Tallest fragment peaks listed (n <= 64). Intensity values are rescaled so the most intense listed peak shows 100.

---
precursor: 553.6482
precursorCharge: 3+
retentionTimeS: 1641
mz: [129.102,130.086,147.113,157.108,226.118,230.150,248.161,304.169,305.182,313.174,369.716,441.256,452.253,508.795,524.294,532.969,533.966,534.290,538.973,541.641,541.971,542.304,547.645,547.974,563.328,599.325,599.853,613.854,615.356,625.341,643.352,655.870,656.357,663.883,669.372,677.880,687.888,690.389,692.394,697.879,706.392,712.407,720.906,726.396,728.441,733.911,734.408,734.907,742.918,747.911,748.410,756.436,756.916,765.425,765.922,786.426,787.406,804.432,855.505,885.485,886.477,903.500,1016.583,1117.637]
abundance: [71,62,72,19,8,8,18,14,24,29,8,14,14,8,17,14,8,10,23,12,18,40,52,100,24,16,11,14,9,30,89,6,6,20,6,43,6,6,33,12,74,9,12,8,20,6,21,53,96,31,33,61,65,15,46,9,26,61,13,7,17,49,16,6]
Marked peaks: 129.102 (y1-H2O) | 130.086 (y1-NH3) | 147.113 (y1) | 230.150 (y2-H2O) | 248.161 (y2) | 305.182 (y3) | 313.174 (b6-H2O²⁺) | 369.716 (b7-H2O²⁺) | 441.256 (b4) | 452.253 (y8²⁺) | 508.795 (y9²⁺) | 524.294 (b5-H2O) | 534.290 (y5) | 542.304 (b5) | 547.645 (p-H2O³⁺) | 547.974 (p-NH3³⁺) | 563.328 (b10²⁺) | 613.854 (b11²⁺) | 615.356 (a6) | 625.341 (b6-H2O) | 643.352 (b6) | 669.372 (b12-NH3²⁺) | 677.880 (b12²⁺) | 687.888 (y13²⁺) | 690.389 (y6) | 697.879 (b13-NH3²⁺) | 706.392 (b13²⁺) | 728.441 (a7) | 742.918 (y14-H2O²⁺) | 747.911 (b14-H2O²⁺) | 748.410 (b14-H2O²⁺ iso1) | 756.436 (b7) | 756.916 (b14²⁺) | 786.426 (y7-H2O) | 787.406 (y7-NH3) | 804.432 (y7) | 855.505 (b8) | 885.485 (y8-H2O) | 886.477 (y8-NH3) | 903.500 (y8) | 1016.583 (y9) | 1117.637 (y10)
Rank 1: RQVGTTLVNRTQGTK (confidence 99%)
Modifications: none
Calculated monoisotopic mass: 1657.9224 Da
Cleavages seen: 12 of 14
Taxon: Trichoplusia ni
Measured neutral mass: 1657.923 Da
Order taken from the database: R1-Q2, V3-G4

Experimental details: This one is from Trichoplusia ni. Conditions of this sample: strain: High Five cells; material: purified recombinant human UBR4/KCMF1/CALM1 complex with copurified insect proteins; extract: HisTrap affinity and size-exclusion purification. The protease here was trypsin. Data were collected with HCD fragmentation on Orbitrap Exploris 480.